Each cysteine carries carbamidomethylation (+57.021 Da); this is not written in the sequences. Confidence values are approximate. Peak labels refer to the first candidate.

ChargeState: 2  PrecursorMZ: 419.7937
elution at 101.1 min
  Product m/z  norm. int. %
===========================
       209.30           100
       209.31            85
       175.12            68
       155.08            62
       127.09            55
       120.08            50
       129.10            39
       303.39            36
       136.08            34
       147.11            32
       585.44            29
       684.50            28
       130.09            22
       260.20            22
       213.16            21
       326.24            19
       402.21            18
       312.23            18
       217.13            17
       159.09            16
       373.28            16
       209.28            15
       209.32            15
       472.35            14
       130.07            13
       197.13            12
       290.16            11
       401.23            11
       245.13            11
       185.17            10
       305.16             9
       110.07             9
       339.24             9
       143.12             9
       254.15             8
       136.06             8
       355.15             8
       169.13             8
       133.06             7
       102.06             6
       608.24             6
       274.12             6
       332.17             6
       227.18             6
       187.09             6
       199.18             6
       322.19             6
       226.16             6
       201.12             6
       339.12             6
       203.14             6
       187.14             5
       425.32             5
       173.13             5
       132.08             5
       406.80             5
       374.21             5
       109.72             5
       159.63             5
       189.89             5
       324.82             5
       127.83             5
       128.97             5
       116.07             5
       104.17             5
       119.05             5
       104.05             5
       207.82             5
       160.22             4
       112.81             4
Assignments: 147.11 is y1+; 260.20 is y2+; 373.28 is y3+; 472.35 is y4+; 585.44 is y5+; 684.50 is y6+; 155.08 is b2+; 254.15 is b3+; 129.10 is y1-H2O+; 130.09 is y1-NH3+; 127.09 is a2+; 226.16 is a3+; 312.23 is internal-VLV; 326.24 is internal-LVI; 425.32 is internal-VLVI
ID: GPVLVILK (firm, 99%)
Bond coverage: 6 of 7 | Order taken from the database: G1-P2

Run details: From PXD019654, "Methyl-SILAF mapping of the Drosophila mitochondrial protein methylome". The sample derives from Drosophila melanogaster. Digestion: trypsin. MS/MS fragmentation: HCD.